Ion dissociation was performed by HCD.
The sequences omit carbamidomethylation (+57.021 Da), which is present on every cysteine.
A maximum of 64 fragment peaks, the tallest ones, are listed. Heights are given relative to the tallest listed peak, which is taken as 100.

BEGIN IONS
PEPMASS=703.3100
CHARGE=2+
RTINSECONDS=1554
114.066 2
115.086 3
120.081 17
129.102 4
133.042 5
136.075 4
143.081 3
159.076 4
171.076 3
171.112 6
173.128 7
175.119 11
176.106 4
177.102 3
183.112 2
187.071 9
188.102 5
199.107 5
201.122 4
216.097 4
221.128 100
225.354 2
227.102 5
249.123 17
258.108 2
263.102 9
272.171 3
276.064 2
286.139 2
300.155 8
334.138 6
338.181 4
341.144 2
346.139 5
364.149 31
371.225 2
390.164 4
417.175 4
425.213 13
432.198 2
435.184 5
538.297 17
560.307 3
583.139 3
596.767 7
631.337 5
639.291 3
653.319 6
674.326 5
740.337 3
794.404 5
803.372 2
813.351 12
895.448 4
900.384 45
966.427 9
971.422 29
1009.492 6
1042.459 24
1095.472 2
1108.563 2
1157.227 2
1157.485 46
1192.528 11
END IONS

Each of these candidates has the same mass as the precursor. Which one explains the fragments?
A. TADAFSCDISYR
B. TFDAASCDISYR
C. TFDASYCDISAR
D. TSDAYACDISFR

B fits best.

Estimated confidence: 0.99
Fragment annotation:
  175.119 y1
  338.181 y2
  425.213 y3
  538.297 y4
  653.319 y5
  813.351 y6
  900.384 y7
  971.422 y8
  1042.459 y9
  1157.485 y10
  249.123 b2
  364.149 b3
  435.184 b4
  346.139 b3-18
  417.175 b4-18
  221.128 a2
  115.086 int AA-28
  143.081 int AA
  159.076 int AS
  173.128 int IS-28
  183.112 int IS-18
  187.071 int DA
  201.122 int IS
  258.108 int DAA
  263.102 int FD
  276.064 int CD
  334.138 int FDA
  120.081 F immonium
  133.042 C(cam) immonium
  136.075 Y immonium